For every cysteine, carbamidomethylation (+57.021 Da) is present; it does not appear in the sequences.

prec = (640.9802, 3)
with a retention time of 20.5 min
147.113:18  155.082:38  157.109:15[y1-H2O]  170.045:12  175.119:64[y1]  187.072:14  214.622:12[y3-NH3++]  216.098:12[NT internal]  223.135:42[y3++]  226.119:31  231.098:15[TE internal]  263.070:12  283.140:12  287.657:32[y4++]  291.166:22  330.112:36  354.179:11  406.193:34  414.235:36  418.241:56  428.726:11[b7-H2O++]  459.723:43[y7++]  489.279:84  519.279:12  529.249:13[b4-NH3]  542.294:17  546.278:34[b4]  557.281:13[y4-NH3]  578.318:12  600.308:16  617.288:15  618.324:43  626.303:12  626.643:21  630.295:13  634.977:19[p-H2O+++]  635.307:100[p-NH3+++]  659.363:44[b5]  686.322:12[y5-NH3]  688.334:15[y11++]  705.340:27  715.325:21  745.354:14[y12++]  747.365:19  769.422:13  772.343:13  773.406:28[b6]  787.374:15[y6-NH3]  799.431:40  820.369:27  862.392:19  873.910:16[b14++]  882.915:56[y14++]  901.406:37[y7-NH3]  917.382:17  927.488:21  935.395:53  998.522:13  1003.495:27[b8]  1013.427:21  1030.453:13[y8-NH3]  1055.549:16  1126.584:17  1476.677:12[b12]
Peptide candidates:
1. RFQNINTENTEENRR, probability 99%
Modifications: none
Elemental formula: C77H125N29O29
Precursor error: -0.5 ppm
Matched intensity: 44%
Organism: Sparus aurata
Observed mass: 1919.919 Da
Order not shown by the fragments: F2-Q3, T7-E8, N9-E11, N13-R14
Probably mixed in: KQEEAEGEADKTEEQDEEAGSVR/4 at m/z 641.79, with y4 418.241, y5 489.279, y6 618.324, b6 715.325, y7 747.365, b7 772.343, y8 862.392

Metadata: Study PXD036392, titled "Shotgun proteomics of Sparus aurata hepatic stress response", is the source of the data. This one is from Sparus aurata. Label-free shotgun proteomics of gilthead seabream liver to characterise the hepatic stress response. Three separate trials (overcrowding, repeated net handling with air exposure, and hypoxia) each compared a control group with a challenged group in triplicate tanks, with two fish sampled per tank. Experimental condition: material: liver; trial: net handling; time: 45 days. The digestion used trypsin. Run on Q Exactive.